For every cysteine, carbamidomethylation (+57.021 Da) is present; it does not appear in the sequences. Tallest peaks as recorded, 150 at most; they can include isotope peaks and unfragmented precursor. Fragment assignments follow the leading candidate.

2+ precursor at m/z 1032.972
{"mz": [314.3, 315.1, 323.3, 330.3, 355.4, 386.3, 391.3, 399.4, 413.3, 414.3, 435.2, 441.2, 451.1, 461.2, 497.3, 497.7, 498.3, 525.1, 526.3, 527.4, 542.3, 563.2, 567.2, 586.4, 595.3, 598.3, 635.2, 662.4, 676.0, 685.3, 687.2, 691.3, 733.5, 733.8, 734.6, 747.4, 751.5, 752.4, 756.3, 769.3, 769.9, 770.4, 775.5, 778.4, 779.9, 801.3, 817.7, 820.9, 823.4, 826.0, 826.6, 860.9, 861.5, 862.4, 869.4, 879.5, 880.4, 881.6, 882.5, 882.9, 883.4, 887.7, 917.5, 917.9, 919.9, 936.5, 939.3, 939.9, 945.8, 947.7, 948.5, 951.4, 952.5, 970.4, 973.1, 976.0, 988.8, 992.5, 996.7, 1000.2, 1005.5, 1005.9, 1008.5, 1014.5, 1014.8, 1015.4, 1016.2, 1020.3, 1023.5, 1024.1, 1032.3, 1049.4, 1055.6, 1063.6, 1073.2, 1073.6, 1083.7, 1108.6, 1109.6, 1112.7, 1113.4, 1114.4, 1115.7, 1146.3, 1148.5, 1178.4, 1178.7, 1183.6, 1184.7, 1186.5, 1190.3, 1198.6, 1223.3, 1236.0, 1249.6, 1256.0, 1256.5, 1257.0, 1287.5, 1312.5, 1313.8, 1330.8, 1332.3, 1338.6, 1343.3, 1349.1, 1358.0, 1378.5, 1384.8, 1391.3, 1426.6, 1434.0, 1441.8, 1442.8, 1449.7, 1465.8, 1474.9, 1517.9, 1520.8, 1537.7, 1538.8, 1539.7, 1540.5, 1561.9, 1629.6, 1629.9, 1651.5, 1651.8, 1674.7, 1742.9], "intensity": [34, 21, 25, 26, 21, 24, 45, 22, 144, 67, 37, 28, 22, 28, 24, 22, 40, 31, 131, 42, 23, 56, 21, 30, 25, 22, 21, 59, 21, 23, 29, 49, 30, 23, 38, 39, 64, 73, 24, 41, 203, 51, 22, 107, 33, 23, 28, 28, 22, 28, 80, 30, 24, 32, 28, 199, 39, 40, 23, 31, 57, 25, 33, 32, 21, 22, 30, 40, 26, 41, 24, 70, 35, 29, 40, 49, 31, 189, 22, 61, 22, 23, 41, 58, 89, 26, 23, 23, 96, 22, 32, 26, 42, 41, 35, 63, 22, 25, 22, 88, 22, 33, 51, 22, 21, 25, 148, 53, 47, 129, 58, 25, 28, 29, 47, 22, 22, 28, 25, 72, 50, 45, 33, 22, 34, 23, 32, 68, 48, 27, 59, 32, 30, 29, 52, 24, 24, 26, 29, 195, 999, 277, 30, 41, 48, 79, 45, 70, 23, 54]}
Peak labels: y3+ +SER = 391.3, y6+ +NSV = 691.3, y7+ +S = 778.4, y8+ +T = 879.5, y9+ +I = 992.5, y10+ +W = 1178.7, y11+ +A = 1249.6, y13+ +AE = 1449.7, b8+ = 687.2, b11+ +EAW = 1073.6, b12+ +I = 1186.5, b17+ = 1674.7, b7-H2O+ = 598.3, b10-H2O+ = 869.4, a5+ = 330.3, y8+ 13C = 880.4
Top hit: GGGSVEEAEAWITSNSVSER [secure, 99%]
Mods: none
Chemical formula: C85H133N25O35
Calculated monoisotopic mass: 2063.9396 Da
Intensity explained: 15%
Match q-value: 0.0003
From protein: Alanine--tRNA ligase (AB1Y20_018732, A0AB34JSZ8)
Location: 5-24
Residues whose order the peaks leave open: G1-E7, N15-V17, S18-R20

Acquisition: The sample analysed here came from Prymnesium parvum. Conditions of this sample: strain: 12B1; material: lyophilized cell pellet; extract: tryptic peptides (urea/SDS lysate). The protein sample was treated with trypsin for digestion. Spectra were acquired by CID fragmentation; the instrument was Orbitrap Fusion. Fragment m/z values are accurate only to about 0.5.